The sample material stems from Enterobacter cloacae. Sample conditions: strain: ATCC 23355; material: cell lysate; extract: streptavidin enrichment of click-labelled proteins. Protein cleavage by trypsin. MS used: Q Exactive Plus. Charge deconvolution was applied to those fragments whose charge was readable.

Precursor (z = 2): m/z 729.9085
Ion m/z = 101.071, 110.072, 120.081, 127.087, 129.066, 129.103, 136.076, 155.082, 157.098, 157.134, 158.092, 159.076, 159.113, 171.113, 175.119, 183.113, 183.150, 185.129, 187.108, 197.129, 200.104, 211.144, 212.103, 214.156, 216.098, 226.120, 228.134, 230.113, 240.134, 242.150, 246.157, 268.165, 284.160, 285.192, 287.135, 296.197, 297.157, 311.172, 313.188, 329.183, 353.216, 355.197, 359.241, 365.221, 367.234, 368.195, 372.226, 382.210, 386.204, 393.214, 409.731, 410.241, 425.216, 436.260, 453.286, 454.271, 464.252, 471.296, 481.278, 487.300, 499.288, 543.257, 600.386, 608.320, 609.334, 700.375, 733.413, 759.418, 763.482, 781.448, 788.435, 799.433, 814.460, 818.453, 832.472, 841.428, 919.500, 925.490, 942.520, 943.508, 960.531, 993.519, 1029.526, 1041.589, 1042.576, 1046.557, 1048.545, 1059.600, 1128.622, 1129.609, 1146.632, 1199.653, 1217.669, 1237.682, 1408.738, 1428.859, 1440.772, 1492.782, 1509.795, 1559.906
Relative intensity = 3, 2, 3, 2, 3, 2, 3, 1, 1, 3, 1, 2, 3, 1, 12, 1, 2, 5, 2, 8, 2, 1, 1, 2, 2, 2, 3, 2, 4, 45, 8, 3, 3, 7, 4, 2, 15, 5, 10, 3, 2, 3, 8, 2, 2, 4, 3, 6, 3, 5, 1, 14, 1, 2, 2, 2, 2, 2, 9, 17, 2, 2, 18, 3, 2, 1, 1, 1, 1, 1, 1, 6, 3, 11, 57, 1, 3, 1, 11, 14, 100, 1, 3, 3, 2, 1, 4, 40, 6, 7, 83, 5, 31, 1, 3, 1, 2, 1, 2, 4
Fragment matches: 175.119 y1; 246.157 y2; 359.241 y3; 487.300 y4; 600.386 y5; 832.472 y7; 960.531 y8; 1059.600 y9; 1146.632 y10; 1217.669 y11; 609.334 y11 2+; 129.066 b2; 242.150 b3; 313.188 b4; 499.288 b6; 158.092 y1-NH3; 814.460 y7-H2O; 942.520 y8-H2O; 943.508 y8-NH3; 1041.589 y9-H2O; 1042.576 y9-NH3; 1128.622 y10-H2O; 1129.609 y10-NH3; 1199.653 y11-H2O; 382.210 b5-H2O; 481.278 b6-H2O; 841.428 b9-H2O; 101.071 a2; 214.156 a3; 285.192 a4; 471.296 a6; 157.134 internal-AL-CO; 159.076 internal-AS; 159.113 internal-SV-CO; 185.129 internal-AL; 187.108 internal-SV; 212.103 internal-QT-H2O; 228.134 internal-VQ; 230.113 internal-QT; 311.172 internal-VQT-H2O; 329.183 internal-VQT; 386.204 internal-ASVQ
Suggested sequence: GALASVQTMIQLAR [0.99]
Modifications: none | Calculated mass: 1457.8024 Da | Mass error: +0.0 ppm | Matched intensity: 76% | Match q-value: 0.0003 | Source protein: Bifunctional protein HldE (hldE, A0A7H8UCX4) | Position in protein: 155-168